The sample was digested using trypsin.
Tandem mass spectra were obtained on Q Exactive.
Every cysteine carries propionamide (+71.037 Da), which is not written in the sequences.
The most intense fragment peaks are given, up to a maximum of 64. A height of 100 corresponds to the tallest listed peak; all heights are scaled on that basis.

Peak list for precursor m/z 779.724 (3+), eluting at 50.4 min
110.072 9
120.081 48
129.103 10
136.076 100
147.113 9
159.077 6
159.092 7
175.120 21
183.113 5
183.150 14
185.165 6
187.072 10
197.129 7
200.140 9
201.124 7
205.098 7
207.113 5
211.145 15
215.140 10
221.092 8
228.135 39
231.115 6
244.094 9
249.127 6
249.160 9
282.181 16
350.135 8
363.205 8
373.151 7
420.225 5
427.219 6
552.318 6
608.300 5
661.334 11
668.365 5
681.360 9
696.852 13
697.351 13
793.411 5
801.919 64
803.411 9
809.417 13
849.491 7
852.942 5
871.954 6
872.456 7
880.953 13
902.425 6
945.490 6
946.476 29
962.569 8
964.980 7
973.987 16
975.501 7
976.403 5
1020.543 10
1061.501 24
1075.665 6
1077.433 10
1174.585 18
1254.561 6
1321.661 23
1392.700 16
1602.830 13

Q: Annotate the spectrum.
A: 175.120 is y1; 552.318 is y4; 681.360 is y5; 809.417 is y6; 946.476 is y7; 1061.501 is y8; 1174.585 is y9; 1321.661 is y10; 661.334 is y10^2; 1392.700 is y11; 696.852 is y11^2; 1602.830 is y13; 801.919 is y13^2; 880.953 is y15^2; 973.987 is y17^2; 228.135 is b3; 793.411 is y13-17^2; 871.954 is y15-18^2; 964.980 is y17-18^2; 200.140 is a3; 159.077 is internal GT; 183.150 is internal PL-28; 187.072 is internal GE; 211.145 is internal PL; 221.092 is internal YG; 244.094 is internal GEG; 282.181 is internal PLA; 350.135 is internal YGE; 110.072 is imm. H; 120.081 is imm. F; 136.076 is imm. Y; 697.351 is y11^2 13C; 872.456 is y15-18^2 13C

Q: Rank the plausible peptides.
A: GGLYGEGTPLAFLDHQETYLR
How sure: 0.99
Could also be: -

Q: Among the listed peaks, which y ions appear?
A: y1, y4, y5, y6, y7, y8, y9, y10, y11, y13, y15 and y17.

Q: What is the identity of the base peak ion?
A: mz=136.076; ion=imm. Y; description=the immonium ion of tyrosine